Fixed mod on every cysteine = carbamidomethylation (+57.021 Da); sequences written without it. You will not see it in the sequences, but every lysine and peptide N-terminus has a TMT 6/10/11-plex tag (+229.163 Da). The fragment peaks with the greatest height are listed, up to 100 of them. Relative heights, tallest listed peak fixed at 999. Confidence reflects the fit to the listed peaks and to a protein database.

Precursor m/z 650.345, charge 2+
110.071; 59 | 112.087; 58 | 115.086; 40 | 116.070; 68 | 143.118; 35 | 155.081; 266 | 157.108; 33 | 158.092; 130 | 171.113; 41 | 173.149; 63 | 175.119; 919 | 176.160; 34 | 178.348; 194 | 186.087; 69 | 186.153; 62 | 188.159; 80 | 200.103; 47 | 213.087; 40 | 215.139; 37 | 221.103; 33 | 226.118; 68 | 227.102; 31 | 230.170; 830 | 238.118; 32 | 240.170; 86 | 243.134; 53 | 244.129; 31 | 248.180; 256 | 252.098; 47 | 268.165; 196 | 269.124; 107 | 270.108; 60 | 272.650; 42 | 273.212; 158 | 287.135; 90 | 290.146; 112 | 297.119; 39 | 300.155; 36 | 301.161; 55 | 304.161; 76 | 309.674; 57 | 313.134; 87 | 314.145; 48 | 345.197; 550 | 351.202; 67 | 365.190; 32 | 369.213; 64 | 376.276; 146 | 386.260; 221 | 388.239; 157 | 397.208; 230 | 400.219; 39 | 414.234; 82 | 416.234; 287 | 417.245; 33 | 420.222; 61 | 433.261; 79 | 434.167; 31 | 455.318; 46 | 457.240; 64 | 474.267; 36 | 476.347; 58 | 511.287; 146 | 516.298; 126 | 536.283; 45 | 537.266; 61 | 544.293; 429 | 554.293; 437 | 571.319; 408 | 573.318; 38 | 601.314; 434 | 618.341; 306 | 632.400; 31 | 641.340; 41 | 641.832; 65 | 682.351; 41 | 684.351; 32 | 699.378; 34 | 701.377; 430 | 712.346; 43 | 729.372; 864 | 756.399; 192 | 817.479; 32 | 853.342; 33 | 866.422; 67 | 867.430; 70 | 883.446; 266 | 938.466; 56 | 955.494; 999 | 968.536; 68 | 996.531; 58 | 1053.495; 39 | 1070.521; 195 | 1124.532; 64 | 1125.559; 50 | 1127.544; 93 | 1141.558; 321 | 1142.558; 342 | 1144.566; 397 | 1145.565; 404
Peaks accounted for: 175.119 y1 +R, 304.161 y2 +E, 417.245 y3 +L, 474.267 y4 +G, 571.319 y5 +P, 699.378 y6 +Q, 756.399 y7 +G, 955.494 y9 +AQ, 345.197 b1 +D, 416.234 b2 +A, 544.293 b3 +Q, 601.314 b4 +G, 729.372 b5 +Q, 883.446 b7 +PG, 996.531 b8 +L, 157.108 y1-H2O, 158.092 y1-NH3, 287.135 y2-NH3, 400.219 y3-NH3, 457.240 y4-NH3, 554.293 y5-NH3, 682.351 y6-NH3, 867.430 y8-NH3, 938.466 y9-NH3, 712.346 b5-NH3, 866.422 b7-NH3, 388.239 a2, 516.298 a3, 573.318 a4, 701.377 a5, 968.536 a8, 641.340 p-H2O 2+, 641.832 p-NH3 2+, 143.118 GL-CO internal, 155.081 PG internal, 171.113 GL internal, 186.087 QG internal, 200.103 AQ internal, 215.139 LE-CO internal, 226.118 QP internal, 243.134 LE internal, 268.165 PGL internal, 300.155 GLE internal, 314.145 QGQ internal, 397.208 PGLE internal, 112.087 imm. R-NH3, 230.170 tag ion
What it could be:
1. DAQGQPGLER (prob. 99%)
Explained intensity: 64%
Bond coverage: 9 of 9
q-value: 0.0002
Species: Homo sapiens
Precursor neutral mass: 1298.675 Da

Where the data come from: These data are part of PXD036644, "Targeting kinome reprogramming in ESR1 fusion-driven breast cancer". Species listed for the study: Homo sapiens and Mus musculus. Conditions of this sample: material: patient-derived xenograft tumor; clinical group: ER-positive breast cancer; fraction: 05. Proteins were subjected to digestion with trypsin. The peptide ions were fragmented by HCD; the mass spectrometer was LTQ Orbitrap.